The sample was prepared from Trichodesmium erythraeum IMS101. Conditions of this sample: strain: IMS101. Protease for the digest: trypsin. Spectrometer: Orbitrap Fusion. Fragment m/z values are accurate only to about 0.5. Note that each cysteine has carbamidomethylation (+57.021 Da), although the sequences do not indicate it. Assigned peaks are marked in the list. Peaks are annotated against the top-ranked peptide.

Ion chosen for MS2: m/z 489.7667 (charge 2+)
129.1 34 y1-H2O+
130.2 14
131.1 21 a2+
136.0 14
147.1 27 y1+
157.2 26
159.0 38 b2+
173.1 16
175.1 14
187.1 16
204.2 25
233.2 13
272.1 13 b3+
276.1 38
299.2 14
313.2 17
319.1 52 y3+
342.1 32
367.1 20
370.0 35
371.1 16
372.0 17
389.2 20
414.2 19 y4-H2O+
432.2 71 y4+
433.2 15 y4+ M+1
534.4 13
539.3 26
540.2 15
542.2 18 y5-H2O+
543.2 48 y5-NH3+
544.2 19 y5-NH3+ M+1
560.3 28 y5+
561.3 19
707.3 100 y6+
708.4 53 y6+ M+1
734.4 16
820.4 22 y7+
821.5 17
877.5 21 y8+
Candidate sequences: {"TGLFQIGDK": "very strong"}
Formula: C44H71N11O14; Monoisotopic mass: 977.5182 Da; Backbone bonds with an ion: 7 of 8; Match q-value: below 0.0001; Protein: peptidylprolyl isomerase (Tery_1353, Q116A8); Residues: 2-10; Measured neutral mass: 977.519 Da; Order not fixed by the main ion series: G7-D8